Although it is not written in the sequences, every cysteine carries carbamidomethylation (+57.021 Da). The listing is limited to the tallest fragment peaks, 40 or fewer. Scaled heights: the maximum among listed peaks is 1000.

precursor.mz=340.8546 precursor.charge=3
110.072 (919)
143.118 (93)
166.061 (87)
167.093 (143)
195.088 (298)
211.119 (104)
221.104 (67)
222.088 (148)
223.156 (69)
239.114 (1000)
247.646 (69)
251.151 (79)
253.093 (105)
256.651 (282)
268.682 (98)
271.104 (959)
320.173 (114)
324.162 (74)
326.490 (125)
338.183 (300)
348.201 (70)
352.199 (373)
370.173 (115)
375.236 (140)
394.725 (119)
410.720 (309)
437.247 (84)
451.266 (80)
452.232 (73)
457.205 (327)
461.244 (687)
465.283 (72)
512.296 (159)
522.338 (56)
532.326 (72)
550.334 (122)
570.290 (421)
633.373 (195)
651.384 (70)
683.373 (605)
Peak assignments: y2 +HD = 271.104, y3 +V = 370.173, y4 +S = 457.205, y5 +L = 570.290, y6 +I = 683.373, y7^2 +H = 410.720, y8^2 +T = 461.244, b3 +VTH = 338.183, b4 +I = 451.266, b6 +LS = 651.384, y2-H2O = 253.093, b3-H2O = 320.173, b6-H2O = 633.373, internal TH-CO = 211.119, internal TH-H2O = 221.104, internal HI-CO = 223.156, internal TH = 239.114, internal HI = 251.151, internal THI = 352.199, internal THIL = 465.283, H immonium = 110.072
Best candidate: VTHILSVHD
Chance of being right: 99%
Mods: none; Molecular formula: C45H73N13O14; Intensity explained: 75%; Backbone bonds with an ion: 7 of 8; From protein: Dual specificity protein phosphatase 22 (DUSP22, Q9NRW4); Position in protein: 31-39; Species: Homo sapiens; Stretches of unproven order: H8-D9

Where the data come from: The sample was prepared from Homo sapiens. Frag. method: HCD.